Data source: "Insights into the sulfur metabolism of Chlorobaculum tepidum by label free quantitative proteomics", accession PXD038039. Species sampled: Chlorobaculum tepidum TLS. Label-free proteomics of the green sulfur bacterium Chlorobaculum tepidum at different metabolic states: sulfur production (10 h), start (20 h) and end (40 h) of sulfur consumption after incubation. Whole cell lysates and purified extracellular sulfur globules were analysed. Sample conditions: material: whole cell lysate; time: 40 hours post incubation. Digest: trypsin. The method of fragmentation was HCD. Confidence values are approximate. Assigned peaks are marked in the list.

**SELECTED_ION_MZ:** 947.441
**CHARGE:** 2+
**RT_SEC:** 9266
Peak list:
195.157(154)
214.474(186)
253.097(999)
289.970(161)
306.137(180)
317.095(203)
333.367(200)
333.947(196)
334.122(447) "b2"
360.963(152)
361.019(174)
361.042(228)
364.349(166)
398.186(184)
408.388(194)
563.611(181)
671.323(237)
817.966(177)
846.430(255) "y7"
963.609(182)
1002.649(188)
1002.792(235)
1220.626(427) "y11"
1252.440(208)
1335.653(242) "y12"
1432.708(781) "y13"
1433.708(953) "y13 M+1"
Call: WM[Oxidation]QPDFGAVVQEVTDR
Match confidence: highly likely
Modified residues: oxidation on M2
Calculated mass: 1892.8727 Da
Matched intensity: 39%
Observed mass: 1892.867 Da
Order not shown by the fragments: W1-M2, F6-V9, V10-R16